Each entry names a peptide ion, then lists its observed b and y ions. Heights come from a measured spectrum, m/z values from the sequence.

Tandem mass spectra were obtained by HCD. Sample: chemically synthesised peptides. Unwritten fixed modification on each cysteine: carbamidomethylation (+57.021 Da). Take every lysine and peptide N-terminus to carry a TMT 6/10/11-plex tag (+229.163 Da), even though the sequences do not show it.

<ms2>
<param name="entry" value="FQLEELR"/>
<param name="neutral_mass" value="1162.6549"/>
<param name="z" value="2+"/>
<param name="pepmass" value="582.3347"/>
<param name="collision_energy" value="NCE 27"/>
<moz>175.119 288.203 377.239 417.246 505.297 546.288 618.381 659.372 747.424 787.431 876.466 989.551</moz>
<abundance>21 100 8 14 5 2 7 3 19 6 70 14</abundance>
<ion>"y1" "y2" "b1" "y3" "b2" "y4" "b3" "y5" "b4" "y6" "b5" "b6"</ion>
</ms2>

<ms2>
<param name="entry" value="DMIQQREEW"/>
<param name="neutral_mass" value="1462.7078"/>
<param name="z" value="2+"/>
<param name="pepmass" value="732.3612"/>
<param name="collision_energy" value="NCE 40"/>
<moz>205.097 334.140 345.197 476.238 501.274 565.795 589.322 619.283 630.316 717.380 747.342 845.439 875.401 988.485 1119.525</moz>
<abundance>21 3 100 93 29 14 93 11 20 56 7 18 11 10 55</abundance>
<ion>"y1" "y2" "b1" "b2" "b6++" "b7++" "b3" "y4" "b8++" "b4" "y5" "b5" "y6" "y7" "y8"</ion>
</ms2>

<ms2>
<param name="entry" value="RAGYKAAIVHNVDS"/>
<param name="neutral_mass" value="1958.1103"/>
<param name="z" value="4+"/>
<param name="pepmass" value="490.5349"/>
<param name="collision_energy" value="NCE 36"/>
<moz>106.050 221.077 392.913 430.608 463.631 509.317 547.331 580.354 588.866 645.408 694.943</moz>
<abundance>1 3 5 26 100 38 13 2 6 16 19</abundance>
<ion>"y1" "y2" "b7+++" "b8+++" "b9+++" "b10+++" "b11+++" "b12+++" "b7++" "b8++" "b9++"</ion>
</ms2>

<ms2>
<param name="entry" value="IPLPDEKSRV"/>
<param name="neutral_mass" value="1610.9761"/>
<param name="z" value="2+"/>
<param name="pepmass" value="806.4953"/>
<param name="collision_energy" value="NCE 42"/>
<moz>274.187 343.254 361.219 424.264 440.307 530.303 553.391 635.372 718.477 765.471 847.520 962.547 1059.600 1172.684 1269.736</moz>
<abundance>5 100 3 7 9 11 10 11 13 3 52 3 25 4 96</abundance>
<ion>"y2" "b1" "y3" "y5++" "b2" "y7++" "b3" "y9++" "y4" "b5" "y5" "y6" "y7" "y8" "y9"</ion>
</ms2>

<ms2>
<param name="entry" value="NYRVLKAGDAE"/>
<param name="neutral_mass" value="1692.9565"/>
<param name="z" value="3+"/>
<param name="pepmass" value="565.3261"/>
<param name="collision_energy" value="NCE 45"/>
<moz>148.060 219.098 332.192 334.124 344.213 381.727 438.269 462.183 507.276 616.898 663.378 675.883 738.440 762.446 819.441 875.530 932.525 1031.593</moz>
<abundance>69 33 49 2 100 6 6 1 43 2 6 3 3 4 9 14 4 4</abundance>
<ion>"y1" "y2" "b3++" "y3" "b1" "b4++" "b5++" "y5" "b2" "b6++" "b3" "y10++" "b9++" "b4" "y6" "b5" "y7" "y8"</ion>
</ms2>

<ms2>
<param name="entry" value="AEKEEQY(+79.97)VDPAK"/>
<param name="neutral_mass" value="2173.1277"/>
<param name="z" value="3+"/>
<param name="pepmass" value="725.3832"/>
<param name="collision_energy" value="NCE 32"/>
<moz>272.686 301.207 376.276 394.258 430.250 458.779 523.300 544.366 587.329 659.393 708.844 758.378 815.892 872.950 937.471 1001.491</moz>
<abundance>1 2 8 4 3 8 12 78 9 9 18 13 100 2 2 3</abundance>
<ion>"y3++" "b1" "y1" "b3++" "b2" "b4++" "b5++" "y3" "b6++" "y4" "b7++" "b8++" "b9++" "y10++" "y11++" "y6"</ion>
</ms2>

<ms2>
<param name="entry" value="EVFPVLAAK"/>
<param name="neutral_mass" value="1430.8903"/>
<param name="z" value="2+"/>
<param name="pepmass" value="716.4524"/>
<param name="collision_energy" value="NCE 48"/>
<moz>359.213 376.276 447.313 458.281 518.350 605.350 631.434 702.402 730.502 801.471 827.555 914.555</moz>
<abundance>100 21 14 42 13 21 8 4 2 4 6 1</abundance>
<ion>"b1" "y1" "y2" "b2" "y3" "b3" "y4" "b4" "y5" "b5" "y6" "b6"</ion>
</ms2>

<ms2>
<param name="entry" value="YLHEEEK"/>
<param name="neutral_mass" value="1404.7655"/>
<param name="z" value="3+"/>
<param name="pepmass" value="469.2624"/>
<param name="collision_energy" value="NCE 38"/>
<moz>322.192 376.276 386.713 393.234 450.735 451.234 505.318 506.318 515.756 634.361 643.377 763.404 772.419 901.462</moz>
<abundance>36 33 14 40 6 9 34 100 2 30 13 19 2 2</abundance>
<ion>"b3++" "y1" "b4++" "b1" "y5++" "b5++" "y2" "b2" "b6++" "y3" "b3" "y4" "b4" "b5"</ion>
</ms2>